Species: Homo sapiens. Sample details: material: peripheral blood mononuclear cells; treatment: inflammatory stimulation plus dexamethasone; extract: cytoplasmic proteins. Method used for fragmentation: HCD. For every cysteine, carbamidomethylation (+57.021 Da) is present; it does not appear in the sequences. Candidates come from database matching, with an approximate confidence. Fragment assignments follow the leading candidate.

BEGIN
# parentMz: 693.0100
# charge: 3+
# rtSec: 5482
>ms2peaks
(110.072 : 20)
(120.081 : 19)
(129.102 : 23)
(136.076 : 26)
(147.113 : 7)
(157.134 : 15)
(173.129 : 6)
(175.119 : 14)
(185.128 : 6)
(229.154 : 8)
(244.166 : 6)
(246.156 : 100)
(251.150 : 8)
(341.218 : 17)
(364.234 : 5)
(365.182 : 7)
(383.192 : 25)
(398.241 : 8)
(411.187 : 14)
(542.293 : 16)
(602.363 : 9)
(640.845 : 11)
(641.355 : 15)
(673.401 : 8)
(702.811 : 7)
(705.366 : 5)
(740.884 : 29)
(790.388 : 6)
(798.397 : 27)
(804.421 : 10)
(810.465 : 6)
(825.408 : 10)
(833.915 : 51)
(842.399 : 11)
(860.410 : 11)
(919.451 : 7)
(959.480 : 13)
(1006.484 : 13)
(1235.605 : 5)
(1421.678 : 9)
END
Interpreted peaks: y1 = 175.119, y2 = 246.156, y5 = 602.363, y6 = 673.401, y7 = 810.465, y11++ = 640.845, y12++ = 705.366, y13++ = 740.884, y14++ = 798.397, y15++ = 833.915, b4 = 411.187, b13++ = 702.811, y15-NH3++ = 825.408, a4 = 383.192, internal-AI-CO = 157.134, internal-AI = 185.128, imm H = 110.072
First choice: (pyro)-QDAIADAEQRGEHALKDAR
Assignment confidence: very strong, 99%
Modified residues: cyclisation to pyroglutamate on the N-terminus
Theoretical neutral mass: 2075.9984 Da
Explained intensity: 58%
Precursor neutral mass: 2076.008 Da
Residues the ladder does not order: Q1-I4, Q9-E12, L15-D17